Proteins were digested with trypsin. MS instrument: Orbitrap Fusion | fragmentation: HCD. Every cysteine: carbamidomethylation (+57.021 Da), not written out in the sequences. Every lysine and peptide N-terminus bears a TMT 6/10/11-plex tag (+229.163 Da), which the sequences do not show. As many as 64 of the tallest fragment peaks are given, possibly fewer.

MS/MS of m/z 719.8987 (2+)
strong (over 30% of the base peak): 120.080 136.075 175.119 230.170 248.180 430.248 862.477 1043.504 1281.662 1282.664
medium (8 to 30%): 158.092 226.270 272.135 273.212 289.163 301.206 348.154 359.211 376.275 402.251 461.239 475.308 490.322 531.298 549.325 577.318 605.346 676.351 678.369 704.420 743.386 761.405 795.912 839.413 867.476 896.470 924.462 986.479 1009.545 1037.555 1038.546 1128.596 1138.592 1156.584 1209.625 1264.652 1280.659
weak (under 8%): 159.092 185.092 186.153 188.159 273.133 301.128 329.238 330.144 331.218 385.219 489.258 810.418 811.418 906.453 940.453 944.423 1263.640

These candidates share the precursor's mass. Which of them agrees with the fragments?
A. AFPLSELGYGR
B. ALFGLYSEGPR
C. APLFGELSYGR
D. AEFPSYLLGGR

Choose D, AEFPSYLLGGR. Number of matched b and y ions: 4 for A, 5 for B, 4 for C and 13 for D.

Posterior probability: 99%
Labelled peaks: Imm-F 120.08; Imm-Y 136.08; y1-NH3 158.09; y1 175.12; PS internal 185.09; whole tag 230.17; y3-NH3 272.14; a1 273.21; y3 289.16; b1 301.21; PSY-H2O internal 330.14; PSY internal 348.15; y4-NH3 385.22; y4 402.25; b2 430.25; PSYL internal 461.24; a3 549.33; b3 577.32; b5-H2O 743.39; b5 761.41; y8 862.48; a6 896.47; b6-H2O 906.45; b6 924.46; y9 1009.55; b7 1037.56; y10 1138.59; b10 1264.65